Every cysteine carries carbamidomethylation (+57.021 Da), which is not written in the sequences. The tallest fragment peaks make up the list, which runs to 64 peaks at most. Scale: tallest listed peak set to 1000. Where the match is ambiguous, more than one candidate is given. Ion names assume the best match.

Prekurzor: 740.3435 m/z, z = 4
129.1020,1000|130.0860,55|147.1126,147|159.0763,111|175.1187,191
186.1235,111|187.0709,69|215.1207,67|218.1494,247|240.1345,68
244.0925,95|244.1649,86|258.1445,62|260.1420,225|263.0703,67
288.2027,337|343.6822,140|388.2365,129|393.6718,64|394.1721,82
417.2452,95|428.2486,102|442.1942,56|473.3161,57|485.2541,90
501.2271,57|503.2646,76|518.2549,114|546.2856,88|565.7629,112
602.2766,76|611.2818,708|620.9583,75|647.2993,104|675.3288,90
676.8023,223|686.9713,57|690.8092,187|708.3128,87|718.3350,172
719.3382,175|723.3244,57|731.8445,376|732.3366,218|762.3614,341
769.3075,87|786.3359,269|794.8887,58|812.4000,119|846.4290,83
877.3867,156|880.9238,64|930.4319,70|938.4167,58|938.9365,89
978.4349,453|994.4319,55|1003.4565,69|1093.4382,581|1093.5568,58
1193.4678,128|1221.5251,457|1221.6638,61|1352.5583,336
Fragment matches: 147.1126 is y1 +K, 218.1494 is y2 +A, 518.2549 is y6, 647.2993 is y7 +E, 718.3350 is y8 +A, 846.4290 is y9 +K, 880.9238 is y18 2+, 187.0709 is b2 +DA, 244.0925 is b3 +G, 501.2271 is b5 +KE, 786.3359 is b8 +GNN, 393.6718 is b8 2+, 442.1942 is b9 2+ +P, 129.1020 is y1-H2O, 130.0860 is y1-NH3, 769.3075 is b8-NH3, 159.0763 is a2, 394.1721 is b8 2+ 13C, 719.3382 is y8 13C
Proposed sequence: DAGKEGNNPAENGDAKTDQAQKAEGAGDAK at M+1
ID confidence: tentative
Lower-ranked matches: DAGKEGNNPAEN(+0.98)GDAKTDQAQKAEGAGDAK (doubtful)
The extra dalton could be deamidation or an isotope peak.
From protein: Non-histone chromosomal protein HMG-17 (HMGN2, P05204); Position in protein: 61-90

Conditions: Biological source: Homo sapiens. Sample conditions: clinical group: histologically normal; time: fetal; material: liver; extract: basic reversed-phase peptide fractionation; method: basic reversed-phase fractionation, LTQ Orbitrap Elite; fraction: 23. The method of fragmentation was HCD.